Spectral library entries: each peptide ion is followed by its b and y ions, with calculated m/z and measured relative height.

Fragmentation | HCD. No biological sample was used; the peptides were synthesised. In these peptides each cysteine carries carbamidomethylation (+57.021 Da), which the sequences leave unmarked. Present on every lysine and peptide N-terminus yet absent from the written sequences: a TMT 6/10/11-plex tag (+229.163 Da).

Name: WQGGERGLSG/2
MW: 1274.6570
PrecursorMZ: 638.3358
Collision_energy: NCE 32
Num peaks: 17
163.071 58 y2
276.155 7 y3
333.177 4 y4
416.250 68 b1
472.251 100 b6++
489.278 43 y5
500.762 16 b7++
544.308 46 b2
557.304 34 b8++
600.820 50 b9++
601.330 46 b3
618.321 6 y6
658.351 16 b4
675.342 4 y7
732.363 48 y8
787.394 40 b5
860.422 59 y9

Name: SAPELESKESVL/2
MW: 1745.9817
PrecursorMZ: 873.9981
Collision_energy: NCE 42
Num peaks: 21
231.170 8 y2
317.202 100 b1
318.202 7 y3
388.239 67 b2
485.292 3 b3
614.335 29 b4
650.879 5 b8++
715.401 10 b9++
715.901 5 y11++
727.419 12 b5
758.917 7 b10++
804.503 7 y5
808.451 2 b11++
856.461 15 b6
891.535 13 y6
943.493 4 b7
1020.577 5 y7
1133.661 5 y8
1262.704 1 y9
1359.757 9 y10
1430.794 3 y11

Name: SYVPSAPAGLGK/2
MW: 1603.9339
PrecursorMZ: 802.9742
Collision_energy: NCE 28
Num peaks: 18
317.202 13 b1
376.276 7 y1
433.297 14 y2
480.266 33 b2
513.811 3 y9++
546.381 2 y3
579.334 100 b3
603.403 7 y4
676.387 2 b4
763.419 5 b5
771.493 32 y6
834.456 18 b6
842.530 5 y7
929.562 3 y8
1002.546 2 b8
1026.615 48 y9
1125.683 3 y10
1172.651 2 b10

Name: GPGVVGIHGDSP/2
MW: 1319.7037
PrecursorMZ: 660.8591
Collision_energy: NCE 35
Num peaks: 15
116.071 11 y1
203.103 6 y2
287.192 10 b1
441.266 5 b3
473.787 35 b8++
502.298 18 b9++
512.210 24 y5
540.334 31 b4
559.811 89 b10++
603.327 52 b11++
639.403 21 b5
696.424 90 b6
781.384 3 y8
809.508 100 b7
946.567 5 b8

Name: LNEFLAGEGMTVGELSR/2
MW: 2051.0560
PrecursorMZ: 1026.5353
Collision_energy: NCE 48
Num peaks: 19
175.119 64 y1
262.151 16 y2
343.254 65 b1
375.235 29 y3
457.297 68 b2
561.299 12 y5
586.340 100 b3
660.367 8 y6
733.408 66 b4
761.415 4 y7
846.492 30 b5
917.529 16 b6
949.477 10 y9
974.551 11 b7
1103.593 7 b8
1135.541 5 y11
1160.615 9 b9
1206.578 4 y12
1319.662 3 y13

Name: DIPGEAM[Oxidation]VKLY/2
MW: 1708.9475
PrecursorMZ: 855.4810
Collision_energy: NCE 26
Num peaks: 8
345.197 50 b1
458.281 100 b2
626.844 17 y9++
652.423 8 y3
708.402 25 b9++
741.398 8 b5
764.944 33 b10++
1252.681 42 y9

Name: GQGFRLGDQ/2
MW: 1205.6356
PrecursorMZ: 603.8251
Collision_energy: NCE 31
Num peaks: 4
147.076 5 y1
388.224 5 b5++
530.790 100 b8++
619.340 5 b4